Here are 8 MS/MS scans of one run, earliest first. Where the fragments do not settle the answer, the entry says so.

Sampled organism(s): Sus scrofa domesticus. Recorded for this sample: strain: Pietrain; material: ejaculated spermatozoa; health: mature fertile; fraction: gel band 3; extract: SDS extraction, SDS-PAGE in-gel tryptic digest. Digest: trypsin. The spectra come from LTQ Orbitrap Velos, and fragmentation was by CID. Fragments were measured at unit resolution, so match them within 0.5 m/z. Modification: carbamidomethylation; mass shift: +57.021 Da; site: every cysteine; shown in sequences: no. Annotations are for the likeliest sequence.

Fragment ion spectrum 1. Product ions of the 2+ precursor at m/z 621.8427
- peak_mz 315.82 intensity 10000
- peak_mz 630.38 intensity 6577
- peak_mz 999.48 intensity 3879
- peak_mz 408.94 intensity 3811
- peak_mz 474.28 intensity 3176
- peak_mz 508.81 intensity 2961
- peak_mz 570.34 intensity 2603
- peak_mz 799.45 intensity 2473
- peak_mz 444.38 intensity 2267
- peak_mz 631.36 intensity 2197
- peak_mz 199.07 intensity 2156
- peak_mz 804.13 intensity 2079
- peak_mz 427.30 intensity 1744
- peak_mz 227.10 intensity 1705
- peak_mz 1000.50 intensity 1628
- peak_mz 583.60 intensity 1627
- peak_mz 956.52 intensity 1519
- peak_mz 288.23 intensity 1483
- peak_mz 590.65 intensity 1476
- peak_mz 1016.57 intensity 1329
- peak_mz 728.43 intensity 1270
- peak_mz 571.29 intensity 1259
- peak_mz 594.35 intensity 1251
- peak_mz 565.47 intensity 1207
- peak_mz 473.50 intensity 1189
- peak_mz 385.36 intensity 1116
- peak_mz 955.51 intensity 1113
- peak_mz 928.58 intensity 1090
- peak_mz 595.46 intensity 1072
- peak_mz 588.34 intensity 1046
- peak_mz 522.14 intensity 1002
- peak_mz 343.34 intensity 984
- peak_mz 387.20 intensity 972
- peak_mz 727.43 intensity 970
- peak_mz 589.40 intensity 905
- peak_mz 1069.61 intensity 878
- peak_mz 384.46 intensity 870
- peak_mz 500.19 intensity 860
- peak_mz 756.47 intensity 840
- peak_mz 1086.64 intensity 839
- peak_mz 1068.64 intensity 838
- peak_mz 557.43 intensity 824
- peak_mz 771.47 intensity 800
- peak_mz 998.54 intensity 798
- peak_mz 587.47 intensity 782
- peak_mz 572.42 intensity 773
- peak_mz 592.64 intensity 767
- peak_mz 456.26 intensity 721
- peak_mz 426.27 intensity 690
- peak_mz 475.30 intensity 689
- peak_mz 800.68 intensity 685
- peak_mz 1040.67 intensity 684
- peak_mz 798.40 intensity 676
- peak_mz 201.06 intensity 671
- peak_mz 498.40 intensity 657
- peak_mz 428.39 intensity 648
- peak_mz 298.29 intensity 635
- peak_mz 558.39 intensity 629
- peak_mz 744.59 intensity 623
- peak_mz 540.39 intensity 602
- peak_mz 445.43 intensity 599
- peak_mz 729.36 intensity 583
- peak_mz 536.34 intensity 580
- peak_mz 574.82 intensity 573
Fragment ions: 315.82 is y5^2; 630.38 is y5; 408.94 is y7^2; 508.81 is y9^2; 799.45 is b8; 444.38 is y3; 631.36 is y5 M+1; 427.30 is b4; 227.10 is b2; 288.23 is y2; 1016.57 is y9; 728.43 is y6-NH3; 565.47 is y10^2; 473.50 is y8^2; 955.51 is b9; 727.43 is y6-H2O; 1068.64 is b10; 771.47 is a8; 998.54 is y9-H2O; 426.27 is y3-H2O; 1040.67 is a10; 798.40 is y7-H2O; 498.40 is b5; 428.39 is b4 M+1; 298.29 is b3; 445.43 is y3 M+1; 729.36 is y6-NH3 M+1
Candidate: IIAEADGERLR
ID confidence: high, 99%
Modifications: none | Calculated monoisotopic mass: 1241.6728 Da | Observed mass: 1241.671 Da

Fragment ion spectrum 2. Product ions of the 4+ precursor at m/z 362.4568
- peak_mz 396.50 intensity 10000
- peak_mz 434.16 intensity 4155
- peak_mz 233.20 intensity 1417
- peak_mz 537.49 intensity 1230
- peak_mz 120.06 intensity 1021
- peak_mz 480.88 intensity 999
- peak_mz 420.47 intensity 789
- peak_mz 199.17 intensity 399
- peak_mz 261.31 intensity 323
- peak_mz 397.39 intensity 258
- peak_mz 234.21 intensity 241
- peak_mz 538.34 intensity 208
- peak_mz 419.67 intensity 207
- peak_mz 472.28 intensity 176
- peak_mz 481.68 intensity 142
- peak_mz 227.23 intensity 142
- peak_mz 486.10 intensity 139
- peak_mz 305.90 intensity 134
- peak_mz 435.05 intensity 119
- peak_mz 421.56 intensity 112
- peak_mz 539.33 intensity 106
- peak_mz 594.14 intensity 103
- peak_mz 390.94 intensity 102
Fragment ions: 396.50 is y9^3; 434.16 is y10^3; 233.20 is a2; 537.49 is y8^2; 120.06 is imm. F; 480.88 is y7^2; 261.31 is b2
Candidate: FLLINRKEEER
ID confidence: fairly high, 90%
Modifications: none | Calculated monoisotopic mass: 1445.7991 Da | Observed mass: 1445.798 Da

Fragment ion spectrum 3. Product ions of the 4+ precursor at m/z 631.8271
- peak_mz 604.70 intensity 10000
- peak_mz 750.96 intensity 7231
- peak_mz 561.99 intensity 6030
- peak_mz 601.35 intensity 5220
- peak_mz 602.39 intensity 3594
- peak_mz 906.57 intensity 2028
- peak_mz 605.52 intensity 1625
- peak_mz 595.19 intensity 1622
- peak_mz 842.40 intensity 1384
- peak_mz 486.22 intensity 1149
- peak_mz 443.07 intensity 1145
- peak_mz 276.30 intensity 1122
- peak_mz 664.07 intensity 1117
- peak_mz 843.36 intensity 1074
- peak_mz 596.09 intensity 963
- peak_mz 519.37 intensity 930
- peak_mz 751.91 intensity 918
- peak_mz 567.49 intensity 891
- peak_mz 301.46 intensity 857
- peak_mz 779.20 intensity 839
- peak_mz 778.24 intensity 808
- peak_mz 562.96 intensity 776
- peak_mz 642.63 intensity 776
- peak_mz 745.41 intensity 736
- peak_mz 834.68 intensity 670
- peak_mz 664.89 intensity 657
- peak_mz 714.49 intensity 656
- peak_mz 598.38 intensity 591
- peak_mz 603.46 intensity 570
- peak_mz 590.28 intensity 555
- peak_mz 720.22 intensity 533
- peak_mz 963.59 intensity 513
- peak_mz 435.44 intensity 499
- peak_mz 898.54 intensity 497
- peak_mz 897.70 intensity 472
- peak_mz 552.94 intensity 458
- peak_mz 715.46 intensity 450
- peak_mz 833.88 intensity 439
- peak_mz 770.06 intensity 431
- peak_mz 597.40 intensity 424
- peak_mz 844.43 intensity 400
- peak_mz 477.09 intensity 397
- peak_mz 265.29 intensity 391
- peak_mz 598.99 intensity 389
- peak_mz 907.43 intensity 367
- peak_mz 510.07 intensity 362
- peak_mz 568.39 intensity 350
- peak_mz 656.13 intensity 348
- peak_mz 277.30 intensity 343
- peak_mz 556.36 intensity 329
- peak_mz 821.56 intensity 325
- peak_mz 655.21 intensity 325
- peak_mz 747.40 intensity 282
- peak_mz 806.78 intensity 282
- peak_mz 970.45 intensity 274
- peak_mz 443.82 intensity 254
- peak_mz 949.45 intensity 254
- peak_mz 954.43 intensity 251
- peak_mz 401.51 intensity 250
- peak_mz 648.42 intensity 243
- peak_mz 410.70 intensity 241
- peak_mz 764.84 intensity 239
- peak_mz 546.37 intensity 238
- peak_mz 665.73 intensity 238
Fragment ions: 604.70 is b16^3 or y16^3; 561.99 is b15^3; 601.35 is y5; 842.40 is y7; 443.07 is b12^3; 276.30 is y2; 664.07 is b12^2; 301.46 is y5^2; 778.24 is b14^2; 714.49 is y6; 970.45 is y8
Candidate: RSREPSRPSASDEVQQIPLDTR
ID confidence: fairly high, 90%
Modifications: none | Calculated monoisotopic mass: 2523.2790 Da | Observed mass: 2523.279 Da

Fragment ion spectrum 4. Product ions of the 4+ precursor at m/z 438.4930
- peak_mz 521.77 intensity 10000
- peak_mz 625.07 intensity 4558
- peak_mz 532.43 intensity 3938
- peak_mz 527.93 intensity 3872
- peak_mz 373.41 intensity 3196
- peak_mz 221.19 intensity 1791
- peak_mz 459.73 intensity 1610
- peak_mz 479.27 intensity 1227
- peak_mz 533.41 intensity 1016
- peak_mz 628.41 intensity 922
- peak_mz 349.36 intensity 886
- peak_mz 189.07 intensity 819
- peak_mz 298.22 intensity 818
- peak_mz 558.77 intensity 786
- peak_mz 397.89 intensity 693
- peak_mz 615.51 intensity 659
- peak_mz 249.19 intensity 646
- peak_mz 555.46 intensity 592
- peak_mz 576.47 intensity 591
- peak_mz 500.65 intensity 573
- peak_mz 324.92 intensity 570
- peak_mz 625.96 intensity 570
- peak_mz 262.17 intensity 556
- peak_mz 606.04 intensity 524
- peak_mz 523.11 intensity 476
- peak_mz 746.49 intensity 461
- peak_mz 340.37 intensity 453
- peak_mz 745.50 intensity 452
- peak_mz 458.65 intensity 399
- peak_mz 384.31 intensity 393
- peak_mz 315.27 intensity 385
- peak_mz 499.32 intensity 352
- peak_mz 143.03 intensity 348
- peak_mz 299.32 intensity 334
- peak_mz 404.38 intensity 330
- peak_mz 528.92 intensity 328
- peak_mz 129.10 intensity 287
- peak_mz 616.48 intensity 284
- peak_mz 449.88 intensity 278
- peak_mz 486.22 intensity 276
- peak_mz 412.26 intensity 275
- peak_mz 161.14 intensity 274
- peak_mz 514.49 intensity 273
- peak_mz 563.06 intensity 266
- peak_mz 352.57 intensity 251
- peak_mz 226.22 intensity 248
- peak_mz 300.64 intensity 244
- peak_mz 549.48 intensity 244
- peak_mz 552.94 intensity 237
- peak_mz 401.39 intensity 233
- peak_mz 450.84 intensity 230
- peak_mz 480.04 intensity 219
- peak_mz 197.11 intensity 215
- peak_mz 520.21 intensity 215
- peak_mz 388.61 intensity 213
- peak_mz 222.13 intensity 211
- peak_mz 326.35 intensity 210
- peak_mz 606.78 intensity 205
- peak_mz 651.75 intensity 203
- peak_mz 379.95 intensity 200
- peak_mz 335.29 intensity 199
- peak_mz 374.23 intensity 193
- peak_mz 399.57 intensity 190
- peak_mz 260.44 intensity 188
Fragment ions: 521.77 is y13^3; 625.07 is y11^2; 527.93 is y9^2; 373.41 is y6^2; 459.73 is y12^3; 479.27 is y8^2; 349.36 is b6^2; 189.07 is b2; 262.17 is y2; 520.21 is y4
Candidate: STWKPPPVIPKEESR
ID confidence: high, 99%
Modifications: none | Calculated monoisotopic mass: 1749.9414 Da | Observed mass: 1749.943 Da

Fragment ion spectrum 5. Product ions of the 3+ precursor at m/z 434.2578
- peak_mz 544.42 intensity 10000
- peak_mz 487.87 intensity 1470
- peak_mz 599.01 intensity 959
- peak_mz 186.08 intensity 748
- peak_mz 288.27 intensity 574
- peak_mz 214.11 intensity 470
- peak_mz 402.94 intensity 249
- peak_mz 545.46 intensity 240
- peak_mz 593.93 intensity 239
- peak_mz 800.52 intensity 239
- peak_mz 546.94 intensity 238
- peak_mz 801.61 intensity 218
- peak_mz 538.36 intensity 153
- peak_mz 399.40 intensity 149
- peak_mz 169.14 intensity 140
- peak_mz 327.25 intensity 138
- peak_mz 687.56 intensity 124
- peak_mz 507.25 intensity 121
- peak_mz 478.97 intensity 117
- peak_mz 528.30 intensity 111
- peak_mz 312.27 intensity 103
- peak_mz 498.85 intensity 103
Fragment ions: 544.42 is y9^2; 487.87 is y8^2; 186.08 is a2; 288.27 is y2; 214.11 is b2; 593.93 is y10^2; 327.25 is b3
Candidate: NVILQTTKDLR
ID confidence: high, 99%
Modifications: none | Calculated monoisotopic mass: 1299.7510 Da | Observed mass: 1299.752 Da

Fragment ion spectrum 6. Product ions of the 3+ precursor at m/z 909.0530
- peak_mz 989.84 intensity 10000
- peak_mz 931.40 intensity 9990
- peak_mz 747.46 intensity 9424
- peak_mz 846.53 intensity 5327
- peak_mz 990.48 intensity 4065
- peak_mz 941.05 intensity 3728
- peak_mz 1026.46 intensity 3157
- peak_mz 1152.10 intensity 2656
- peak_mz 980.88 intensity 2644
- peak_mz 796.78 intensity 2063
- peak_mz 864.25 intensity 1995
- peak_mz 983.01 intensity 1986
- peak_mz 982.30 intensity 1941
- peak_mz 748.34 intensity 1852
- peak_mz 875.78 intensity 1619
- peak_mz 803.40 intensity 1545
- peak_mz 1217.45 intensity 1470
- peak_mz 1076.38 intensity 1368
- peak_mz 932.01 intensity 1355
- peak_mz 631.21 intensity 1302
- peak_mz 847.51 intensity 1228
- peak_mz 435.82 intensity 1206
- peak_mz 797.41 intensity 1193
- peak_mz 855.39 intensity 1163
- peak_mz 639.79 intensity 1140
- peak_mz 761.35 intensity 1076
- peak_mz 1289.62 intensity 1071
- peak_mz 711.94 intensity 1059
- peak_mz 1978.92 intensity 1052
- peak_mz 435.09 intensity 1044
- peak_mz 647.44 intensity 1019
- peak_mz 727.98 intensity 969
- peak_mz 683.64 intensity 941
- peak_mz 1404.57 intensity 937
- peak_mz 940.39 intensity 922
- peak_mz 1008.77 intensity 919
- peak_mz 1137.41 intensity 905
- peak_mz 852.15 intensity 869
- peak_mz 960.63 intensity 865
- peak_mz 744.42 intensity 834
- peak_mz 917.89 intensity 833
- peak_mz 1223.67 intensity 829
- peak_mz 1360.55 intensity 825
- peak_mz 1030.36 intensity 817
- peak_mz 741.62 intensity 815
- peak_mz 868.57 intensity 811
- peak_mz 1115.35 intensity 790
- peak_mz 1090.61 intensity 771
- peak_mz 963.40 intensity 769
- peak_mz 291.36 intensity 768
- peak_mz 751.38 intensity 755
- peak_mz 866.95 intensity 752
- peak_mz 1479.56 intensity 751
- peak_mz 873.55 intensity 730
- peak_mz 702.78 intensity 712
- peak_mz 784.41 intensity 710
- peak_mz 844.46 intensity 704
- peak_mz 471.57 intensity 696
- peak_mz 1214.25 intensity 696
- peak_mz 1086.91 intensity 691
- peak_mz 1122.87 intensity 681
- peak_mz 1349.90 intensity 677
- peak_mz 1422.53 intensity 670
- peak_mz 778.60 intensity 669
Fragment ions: 989.84 is b20^2; 931.40 is b19-H2O^2; 747.46 is y6; 846.53 is y7; 1152.10 is b23^2; 980.88 is b20-H2O^2; 796.78 is b16^2; 748.34 is y6 M+1; 631.21 is b8; 847.51 is y7 M+1; 761.35 is b15^2; 711.94 is b14^2; 1978.92 is b20; 647.44 is b13^2; 1404.57 is b14-H2O; 940.39 is b19^2; 702.78 is b14-H2O^2; 1422.53 is b14
Candidate: SGGGEGGEQEM[Oxidation]EEEVADTAVPNIM[Oxidation]EK
ID confidence: low, 60%
Observed mass: 2724.137 Da

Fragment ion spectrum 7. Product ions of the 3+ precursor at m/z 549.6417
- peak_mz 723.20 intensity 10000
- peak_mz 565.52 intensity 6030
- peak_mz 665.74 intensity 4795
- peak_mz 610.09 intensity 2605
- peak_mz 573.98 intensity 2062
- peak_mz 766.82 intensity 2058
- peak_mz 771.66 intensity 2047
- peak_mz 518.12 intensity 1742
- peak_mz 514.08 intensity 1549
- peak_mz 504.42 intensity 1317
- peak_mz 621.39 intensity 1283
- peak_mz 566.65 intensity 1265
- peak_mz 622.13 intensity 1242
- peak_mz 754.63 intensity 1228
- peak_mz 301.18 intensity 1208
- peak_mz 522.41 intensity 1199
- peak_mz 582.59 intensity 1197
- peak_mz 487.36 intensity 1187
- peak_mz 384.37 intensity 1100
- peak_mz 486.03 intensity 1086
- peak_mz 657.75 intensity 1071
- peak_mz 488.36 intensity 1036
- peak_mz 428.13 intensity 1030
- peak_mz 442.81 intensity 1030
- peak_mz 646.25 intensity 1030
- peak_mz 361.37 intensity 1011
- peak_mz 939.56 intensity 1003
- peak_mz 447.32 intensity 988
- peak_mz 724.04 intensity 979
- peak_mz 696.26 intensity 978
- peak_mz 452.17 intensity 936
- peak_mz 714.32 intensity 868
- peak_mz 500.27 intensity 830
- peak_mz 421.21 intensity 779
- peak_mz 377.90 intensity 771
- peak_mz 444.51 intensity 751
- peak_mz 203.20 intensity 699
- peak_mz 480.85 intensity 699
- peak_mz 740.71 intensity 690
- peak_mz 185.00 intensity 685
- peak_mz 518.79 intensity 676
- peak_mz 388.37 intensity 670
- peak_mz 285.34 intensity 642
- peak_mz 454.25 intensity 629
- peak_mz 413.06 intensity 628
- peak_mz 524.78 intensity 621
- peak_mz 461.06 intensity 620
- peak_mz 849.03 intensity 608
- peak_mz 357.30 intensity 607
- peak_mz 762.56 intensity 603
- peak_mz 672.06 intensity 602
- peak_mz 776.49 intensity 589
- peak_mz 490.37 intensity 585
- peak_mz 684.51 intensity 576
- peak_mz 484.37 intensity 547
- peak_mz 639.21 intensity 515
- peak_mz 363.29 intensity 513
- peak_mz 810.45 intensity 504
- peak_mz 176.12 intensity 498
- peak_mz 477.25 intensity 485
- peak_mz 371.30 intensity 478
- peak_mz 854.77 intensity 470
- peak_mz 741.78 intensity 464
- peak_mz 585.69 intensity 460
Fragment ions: 723.20 is y13^2; 565.52 is y10^2; 665.74 is y12^2; 766.82 is y14^2; 518.12 is b5; 622.13 is y11^2; 428.13 is y4; 646.25 is b12^2; 447.32 is b8^2; 377.90 is y7^2; 185.00 is b2-H2O; 357.30 is y3
Candidate: DSDSIYLVIGRAPLK
ID confidence: high, 99%
Modifications: none | Calculated monoisotopic mass: 1645.9039 Da | Observed mass: 1645.903 Da

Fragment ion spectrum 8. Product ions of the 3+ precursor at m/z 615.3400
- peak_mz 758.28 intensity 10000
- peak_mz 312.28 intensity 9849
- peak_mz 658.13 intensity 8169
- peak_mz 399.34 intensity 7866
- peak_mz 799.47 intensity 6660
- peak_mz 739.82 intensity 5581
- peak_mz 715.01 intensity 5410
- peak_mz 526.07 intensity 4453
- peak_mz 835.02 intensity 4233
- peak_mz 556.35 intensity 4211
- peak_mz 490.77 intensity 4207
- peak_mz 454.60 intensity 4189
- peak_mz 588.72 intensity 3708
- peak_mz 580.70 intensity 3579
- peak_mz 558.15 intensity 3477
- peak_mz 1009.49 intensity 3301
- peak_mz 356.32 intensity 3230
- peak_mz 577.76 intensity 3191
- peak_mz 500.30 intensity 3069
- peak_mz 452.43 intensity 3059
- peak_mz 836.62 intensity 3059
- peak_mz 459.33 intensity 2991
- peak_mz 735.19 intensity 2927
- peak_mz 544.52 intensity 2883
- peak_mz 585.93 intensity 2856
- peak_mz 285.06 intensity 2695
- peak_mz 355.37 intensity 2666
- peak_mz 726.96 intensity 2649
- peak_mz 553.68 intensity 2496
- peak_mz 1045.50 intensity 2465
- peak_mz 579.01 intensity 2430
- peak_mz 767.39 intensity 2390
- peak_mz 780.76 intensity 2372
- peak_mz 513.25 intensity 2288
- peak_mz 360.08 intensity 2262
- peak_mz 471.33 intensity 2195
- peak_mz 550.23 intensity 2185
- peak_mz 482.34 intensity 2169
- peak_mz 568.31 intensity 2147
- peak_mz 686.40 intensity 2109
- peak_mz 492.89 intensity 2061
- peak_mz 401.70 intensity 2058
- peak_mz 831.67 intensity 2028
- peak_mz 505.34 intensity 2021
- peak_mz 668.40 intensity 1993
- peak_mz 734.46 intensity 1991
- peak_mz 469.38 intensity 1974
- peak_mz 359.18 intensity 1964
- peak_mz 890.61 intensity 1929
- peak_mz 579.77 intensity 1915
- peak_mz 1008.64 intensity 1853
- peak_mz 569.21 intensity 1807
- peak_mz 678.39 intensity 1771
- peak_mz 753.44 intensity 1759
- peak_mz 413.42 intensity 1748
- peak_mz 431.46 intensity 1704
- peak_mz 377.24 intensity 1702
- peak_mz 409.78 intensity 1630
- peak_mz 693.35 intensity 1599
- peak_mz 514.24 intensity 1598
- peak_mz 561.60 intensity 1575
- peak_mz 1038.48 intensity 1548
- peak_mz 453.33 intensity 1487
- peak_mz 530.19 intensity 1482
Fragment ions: 758.28 is b16-H2O^2; 312.28 is y3; 454.60 is b9^2; 588.72 is b12^2; 836.62 is y9 or b8; 553.68 is b11^2; 767.39 is b16^2; 471.33 is b4-NH3; 668.40 is y7; 1008.64 is y11 or b10; 413.42 is y4
Candidate: FILNPPGPATPAGPTTPPV
ID confidence: fairly high, 90%
Modifications: none | Calculated monoisotopic mass: 1842.9880 Da | Observed mass: 1842.998 Da